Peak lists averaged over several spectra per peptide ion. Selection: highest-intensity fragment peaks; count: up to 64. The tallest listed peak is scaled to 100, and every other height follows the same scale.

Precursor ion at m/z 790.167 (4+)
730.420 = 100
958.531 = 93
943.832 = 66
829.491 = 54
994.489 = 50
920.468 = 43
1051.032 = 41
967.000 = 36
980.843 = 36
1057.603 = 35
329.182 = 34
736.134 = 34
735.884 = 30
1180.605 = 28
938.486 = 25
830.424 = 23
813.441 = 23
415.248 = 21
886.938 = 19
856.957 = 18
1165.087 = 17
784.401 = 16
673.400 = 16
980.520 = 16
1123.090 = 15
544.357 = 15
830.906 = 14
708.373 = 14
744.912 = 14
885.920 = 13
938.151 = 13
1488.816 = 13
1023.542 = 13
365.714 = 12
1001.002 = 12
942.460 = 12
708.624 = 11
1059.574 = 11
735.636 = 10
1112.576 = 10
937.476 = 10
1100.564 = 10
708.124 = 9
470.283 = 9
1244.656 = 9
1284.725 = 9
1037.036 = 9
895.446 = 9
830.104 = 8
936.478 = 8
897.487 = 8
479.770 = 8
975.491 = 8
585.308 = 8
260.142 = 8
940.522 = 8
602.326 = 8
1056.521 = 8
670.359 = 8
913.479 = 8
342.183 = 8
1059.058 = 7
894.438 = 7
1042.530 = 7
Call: TVQPLMKDGAALGYSHGFNIVEVGEQIRK 0.99
PTMs: none
Molecular formula: C140H225N39O42S
Backbone bonds with an ion: 19 of 28
Marked peaks: 544.357 y4 | 673.400 y5 | 730.420 y6 | 365.714 y6^2 | 829.491 y7 | 415.248 y7^2 | 958.531 y8 | 479.770 y8^2 | 1057.603 y9 | 1284.725 y11 | 1488.816 y13 | 744.912 y13^2 | 813.441 y14^2 | 856.957 y15^2 | 938.486 y16^2 | 967.000 y17^2 | 1023.542 y18^2 | 1059.058 y19^2 | 1123.090 y21^2 | 1180.605 y22^2 | 1244.656 y23^2 | 830.104 y23^3 | 943.832 y26^3 | 708.124 y26^4 | 329.182 b3 | 670.359 b6 | 913.479 b8 | 1112.576 b11 | 994.489 b19^2 | 1051.032 b20^2 | 1100.564 b21^2 | 1165.087 b22^2 | 940.522 y8-H2O | 260.142 MK internal | 342.183 PLM internal | 470.283 PLMK internal | 585.308 PLMKD internal | 708.373 y26^4 M+1 | 708.624 y26^4 M+2 | 1059.574 y19^2 M+1

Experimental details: In terms of species, the sample is from Escherichia coli. Fragmentation technique: HCD.